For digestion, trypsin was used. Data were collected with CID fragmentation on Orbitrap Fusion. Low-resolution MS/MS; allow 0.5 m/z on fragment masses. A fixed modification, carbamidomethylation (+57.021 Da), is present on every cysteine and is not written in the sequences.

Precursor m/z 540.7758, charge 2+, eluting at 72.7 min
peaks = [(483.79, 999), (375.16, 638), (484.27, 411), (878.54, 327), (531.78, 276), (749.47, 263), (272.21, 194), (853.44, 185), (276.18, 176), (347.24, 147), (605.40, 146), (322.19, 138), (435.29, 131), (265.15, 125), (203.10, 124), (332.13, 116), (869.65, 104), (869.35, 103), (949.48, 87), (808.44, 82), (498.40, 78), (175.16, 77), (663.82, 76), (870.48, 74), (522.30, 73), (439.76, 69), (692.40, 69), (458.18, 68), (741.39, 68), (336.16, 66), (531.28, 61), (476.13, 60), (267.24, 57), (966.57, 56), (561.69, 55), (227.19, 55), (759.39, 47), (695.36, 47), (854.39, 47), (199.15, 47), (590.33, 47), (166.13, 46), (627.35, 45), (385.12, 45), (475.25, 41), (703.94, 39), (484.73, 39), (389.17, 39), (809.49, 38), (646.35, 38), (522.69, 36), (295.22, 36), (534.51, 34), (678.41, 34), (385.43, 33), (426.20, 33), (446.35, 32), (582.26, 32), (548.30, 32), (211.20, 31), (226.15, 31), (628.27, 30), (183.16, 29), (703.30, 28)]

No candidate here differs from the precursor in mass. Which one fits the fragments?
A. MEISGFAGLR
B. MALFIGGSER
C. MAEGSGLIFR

C = MAEGSGLIFR. Per candidate, the matched b and y ions number 3 for A, 6 for B and 18 for C.

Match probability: 0.99
Labelled peaks: 203.10 -> b(2), 322.19 -> y(2), 332.13 -> b(3), 375.16 -> y(7)++, 389.17 -> b(4), 435.29 -> y(3), 439.76 -> y(8)++, 458.18 -> b(5)-H2O, 475.25 -> y(9)++, 476.13 -> b(5), 531.78 -> precursor-H2O++, 548.30 -> y(4), 605.40 -> y(5), 646.35 -> b(7), 692.40 -> y(6), 741.39 -> b(8)-H2O, 749.47 -> y(7), 759.39 -> b(8), 878.54 -> y(8), 949.48 -> y(9)